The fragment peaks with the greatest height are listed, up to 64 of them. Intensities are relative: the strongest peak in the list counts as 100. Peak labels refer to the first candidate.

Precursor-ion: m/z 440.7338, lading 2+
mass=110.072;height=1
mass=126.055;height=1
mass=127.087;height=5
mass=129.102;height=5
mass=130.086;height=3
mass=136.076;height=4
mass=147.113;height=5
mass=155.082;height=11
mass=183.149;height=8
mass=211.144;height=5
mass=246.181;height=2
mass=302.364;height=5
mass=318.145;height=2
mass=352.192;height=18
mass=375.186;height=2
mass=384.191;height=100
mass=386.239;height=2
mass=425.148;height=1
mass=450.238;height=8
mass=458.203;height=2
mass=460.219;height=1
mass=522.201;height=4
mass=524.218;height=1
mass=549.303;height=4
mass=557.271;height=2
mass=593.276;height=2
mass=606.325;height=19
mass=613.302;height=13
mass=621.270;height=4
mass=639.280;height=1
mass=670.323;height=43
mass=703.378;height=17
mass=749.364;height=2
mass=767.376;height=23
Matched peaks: 127.087 int. PG-CO; 129.102 y(1)-H2O; 130.086 y(1)-NH3; 136.076 Imm-Y; 147.113 y(1); 155.082 int. PG; 183.149 a(2); 211.144 b(2); 246.181 y(2); 318.145 int. PGY; 352.192 y(7)-CH4SO²⁺; 384.191 y(7)²⁺; 386.239 y(4)-CH4SO; 425.148 int. GYGM(ox); 450.238 y(4); 522.201 int. PGYGM(ox); 549.303 y(5)-CH4SO; 606.325 y(6)-CH4SO; 613.302 y(5); 621.270 int. PGYGM(ox)V; 670.323 y(6); 703.378 y(7)-CH4SO; 767.376 y(7)
Sequences that fit:
#1 IPGYGM(ox)VK (very high)
Calculated monoisotopic mass: 879.4524 Da; Error: +0.7 ppm; Intensity explained: 93%; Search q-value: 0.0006; Observed mass: 879.453 Da

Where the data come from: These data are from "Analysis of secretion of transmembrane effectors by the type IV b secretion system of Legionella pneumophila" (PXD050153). In terms of species, the sample is from Legionella pneumophila. Enzyme: trypsin. Fragmentation: HCD; instrument: Q Exactive.